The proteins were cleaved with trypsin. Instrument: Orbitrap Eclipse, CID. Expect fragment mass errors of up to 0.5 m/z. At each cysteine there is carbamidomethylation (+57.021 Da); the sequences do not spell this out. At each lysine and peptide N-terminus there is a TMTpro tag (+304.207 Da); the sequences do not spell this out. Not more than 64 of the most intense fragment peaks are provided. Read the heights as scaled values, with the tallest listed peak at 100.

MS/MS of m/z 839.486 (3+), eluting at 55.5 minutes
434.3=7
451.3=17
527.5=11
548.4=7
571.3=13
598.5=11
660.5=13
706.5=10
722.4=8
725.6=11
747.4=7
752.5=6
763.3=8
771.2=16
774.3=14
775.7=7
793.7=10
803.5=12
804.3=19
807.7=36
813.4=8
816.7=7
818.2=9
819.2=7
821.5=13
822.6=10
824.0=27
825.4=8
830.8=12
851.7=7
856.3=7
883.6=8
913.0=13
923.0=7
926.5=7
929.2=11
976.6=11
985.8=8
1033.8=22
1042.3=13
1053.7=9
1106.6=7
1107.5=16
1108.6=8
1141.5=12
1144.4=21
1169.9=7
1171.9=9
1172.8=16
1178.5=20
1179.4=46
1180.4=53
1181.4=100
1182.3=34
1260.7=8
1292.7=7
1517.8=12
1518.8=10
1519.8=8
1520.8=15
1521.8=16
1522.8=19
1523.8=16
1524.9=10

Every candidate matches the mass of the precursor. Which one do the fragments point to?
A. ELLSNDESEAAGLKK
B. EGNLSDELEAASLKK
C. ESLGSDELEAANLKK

A (ELLSNDESEAAGLKK). Matches (b and y ions) = 16 for A, 7 for B and 7 for C.

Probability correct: 99%
Peak labels:
b1+	434.3
y1+	451.3
y4++	527.5
y6++	598.5
b3+	660.5
y8++	706.5
b4+	747.4
y9++	771.2
y2+	883.6
y12++	929.2
b6+	976.6
y13++	985.8
b14++	1033.8
y14++	1042.3
y4+	1053.7
b12+	1520.8
b12+ iso1	1521.8